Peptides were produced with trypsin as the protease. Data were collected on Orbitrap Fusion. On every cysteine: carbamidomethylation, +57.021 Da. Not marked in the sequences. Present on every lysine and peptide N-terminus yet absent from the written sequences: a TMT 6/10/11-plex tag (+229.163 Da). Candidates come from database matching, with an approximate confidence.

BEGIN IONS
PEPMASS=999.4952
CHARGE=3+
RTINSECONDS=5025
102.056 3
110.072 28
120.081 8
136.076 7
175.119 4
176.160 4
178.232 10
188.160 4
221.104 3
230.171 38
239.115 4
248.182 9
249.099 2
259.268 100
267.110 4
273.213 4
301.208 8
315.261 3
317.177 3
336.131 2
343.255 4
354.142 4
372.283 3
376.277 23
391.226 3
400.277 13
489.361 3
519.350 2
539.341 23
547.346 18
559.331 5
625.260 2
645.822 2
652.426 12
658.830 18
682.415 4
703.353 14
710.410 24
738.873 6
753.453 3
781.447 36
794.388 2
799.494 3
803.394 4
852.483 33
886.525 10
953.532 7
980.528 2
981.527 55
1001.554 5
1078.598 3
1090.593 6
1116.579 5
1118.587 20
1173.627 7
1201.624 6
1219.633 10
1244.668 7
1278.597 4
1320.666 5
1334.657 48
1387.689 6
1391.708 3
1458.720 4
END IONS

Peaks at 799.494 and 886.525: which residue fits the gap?
The separation is 87.031, consistent with serine (S) at residue mass 87.032.

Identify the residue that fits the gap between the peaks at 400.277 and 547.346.
Observed 147.069, residue mass 147.068, matched to phenylalanine (F).

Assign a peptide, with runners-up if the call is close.
AVFYAAEHTDAAEAGFDDSFIYK [99%]

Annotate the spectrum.
102.056 imm. E, 110.072 imm. H, 120.081 imm. F, 136.076 imm. Y, 221.104 HT-18 internal, 230.171 intact tag, 239.115 HT internal, 249.099 EH-18 internal, 267.110 EH internal, 273.213 a_1, 301.208 b_1, 336.131 HTD-18 internal, 354.142 HTD internal, 372.283 a_2, 376.277 y_1, 400.277 b_2, 519.350 a_3, 539.341 y_2, 547.346 b_3, 652.426 y_3, 658.830 b_10-18(2+), 682.415 a_4, 703.353 b_11(2+), 710.410 b_4, 738.873 b_12(2+), 753.453 a_5, 781.447 b_5, 794.388 b_13-18(2+), 799.494 y_4, 803.394 b_13(2+), 852.483 b_6, 886.525 y_5, 953.532 a_7, 981.527 b_7, 1001.554 y_6, 1090.593 a_8, 1116.579 y_7, 1118.587 b_8, 1201.624 b_9-18, 1219.633 b_9, 1320.666 y_9, 1334.657 b_10, 1387.689 b_11-18, 1391.708 y_10, 1458.720 b_12-18

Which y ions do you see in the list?
y1, y2, y3, y4, y5, y6, y7, y9 and y10.

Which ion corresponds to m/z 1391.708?
The ion y_10 gives the peak at m/z 1391.708; it corresponds to the last 10 residues (AGFDDSFIYK), charge 1+.

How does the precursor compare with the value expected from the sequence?
The mass error is -0.3 ppm, as the calculated m/z is 999.4955.

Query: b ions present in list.
b1, b2, b3, b4, b5, b6, b7, b8, b9, b10, b11, b12 and b13.